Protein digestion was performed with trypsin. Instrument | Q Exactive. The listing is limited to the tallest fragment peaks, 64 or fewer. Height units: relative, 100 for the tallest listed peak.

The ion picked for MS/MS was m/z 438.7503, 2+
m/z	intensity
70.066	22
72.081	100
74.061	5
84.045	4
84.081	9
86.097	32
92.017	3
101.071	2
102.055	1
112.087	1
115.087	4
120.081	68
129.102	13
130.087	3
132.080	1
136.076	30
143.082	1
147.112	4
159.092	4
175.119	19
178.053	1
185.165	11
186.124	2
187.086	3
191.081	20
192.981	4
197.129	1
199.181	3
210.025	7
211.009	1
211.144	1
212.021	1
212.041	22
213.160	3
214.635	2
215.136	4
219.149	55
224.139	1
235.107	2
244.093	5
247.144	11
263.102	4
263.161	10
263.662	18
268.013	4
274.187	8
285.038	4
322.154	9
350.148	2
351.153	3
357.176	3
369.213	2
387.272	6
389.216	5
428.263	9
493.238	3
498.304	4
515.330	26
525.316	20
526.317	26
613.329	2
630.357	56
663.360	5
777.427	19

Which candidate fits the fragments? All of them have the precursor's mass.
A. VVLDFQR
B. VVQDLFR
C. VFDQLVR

Candidate C. Tally of matched b and y ions: 3 for A, 3 for B and 8 for C.

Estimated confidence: 0.99
Fragment matches: 175.119 y1 +R, 274.187 y2 +V, 387.272 y3 +L, 515.330 y4 +Q, 630.357 y5 +D, 777.427 y6 +F, 389.216 y6²⁺, 247.144 b2 +VF, 498.304 y4-NH3, 613.329 y5-NH3, 219.149 a2, 185.165 internal LV-CO, 213.160 internal LV, 235.107 internal FD-CO, 244.093 internal DQ, 263.102 internal FD, 357.176 internal DQL, 72.081 imm(V), 84.045 imm(Q-NH3), 86.097 imm(L/I), 101.071 imm(Q), 112.087 imm(R-NH3), 120.081 imm(F)